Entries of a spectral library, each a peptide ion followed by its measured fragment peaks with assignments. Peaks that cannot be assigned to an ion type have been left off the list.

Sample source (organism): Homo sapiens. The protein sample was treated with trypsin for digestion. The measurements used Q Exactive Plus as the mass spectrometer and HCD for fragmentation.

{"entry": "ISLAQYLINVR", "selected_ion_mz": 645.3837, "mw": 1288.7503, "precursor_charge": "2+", "peak_list": {"101.071": [3074, "imm Q"],"136.075": [5243, "imm Y"],"173.129": [7508, "a2"],"175.119": [5628, "y1"],"183.112": [1002, "b2-H2O"],"201.123": [10000, "b2"],"296.197": [2691, "b3-H2O"],"501.307": [2384, "y4"],"614.400": [2896, "y5"],"777.464": [5156, "y6"],"905.518": [4000, "y7"],"976.545": [4579, "y8"],"1089.629": [949, "y9"]}}
Probability: 99%

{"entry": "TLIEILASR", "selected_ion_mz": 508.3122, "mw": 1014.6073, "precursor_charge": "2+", "peak_list": {"175.119": [2016, "y1"],"187.144": [10000, "a2"],"197.127": [660, "b2-H2O"],"215.139": [6513, "b2"],"333.189": [1291, "y3"],"446.272": [2714, "y4"],"559.356": [3656, "y5"],"670.388": [730, "y6-H2O"],"688.400": [5879, "y6"],"801.482": [6546, "y7"]}}
Probability: 99%